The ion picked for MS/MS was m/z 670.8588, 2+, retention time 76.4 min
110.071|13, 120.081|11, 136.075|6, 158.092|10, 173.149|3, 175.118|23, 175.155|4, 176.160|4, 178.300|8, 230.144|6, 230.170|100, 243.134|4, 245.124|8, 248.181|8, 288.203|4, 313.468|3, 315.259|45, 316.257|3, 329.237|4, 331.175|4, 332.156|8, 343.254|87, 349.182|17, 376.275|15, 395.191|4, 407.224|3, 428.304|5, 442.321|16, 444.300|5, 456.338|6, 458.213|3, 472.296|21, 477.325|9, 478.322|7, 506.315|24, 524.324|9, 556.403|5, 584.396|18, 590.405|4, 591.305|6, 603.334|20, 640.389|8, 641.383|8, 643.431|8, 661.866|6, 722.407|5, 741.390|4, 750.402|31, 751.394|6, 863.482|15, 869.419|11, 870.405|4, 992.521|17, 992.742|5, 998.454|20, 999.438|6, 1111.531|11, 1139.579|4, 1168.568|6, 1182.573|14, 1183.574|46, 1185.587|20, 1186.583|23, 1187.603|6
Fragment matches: 175.118 (y1+), 349.182 (y3+), 591.305 (y5+), 869.419 (y7+), 998.454 (y8+), 343.254 (b1+), 472.296 (b2+), 603.334 (b3+), 750.402 (b4+), 863.482 (b5+), 992.521 (b6+), 158.092 (y1-NH3+), 245.124 (y2-NH3+), 331.175 (y3-H2O+), 332.156 (y3-NH3+), 315.259 (a1+), 444.300 (a2+), 722.407 (a4+), 243.134 (internal LE), 120.081 (F immonium), 230.170 (intact tag)
Putative peptide: (+229.16)-IEMFLESSR
Certainty: 99%
Chemical formula: C56[13C]4H98N13[15N]O18S; Monoisotopic mass: 1339.7009 Da; Precursor mass error: +1.6 ppm; Explained intensity: 55%; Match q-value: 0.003; Cleavage: one end was not made by the enzyme

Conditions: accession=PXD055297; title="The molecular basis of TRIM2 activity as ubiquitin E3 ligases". Species listed for the study: Homo sapiens and Mus musculus. Sample details: method: TMT isobaric labelling, high pH reversed-phase fractionation, nanoLC-MS/MS DDA; fraction: fraction 3. Cleaved with trypsin. Peptides were fragmented with HCD.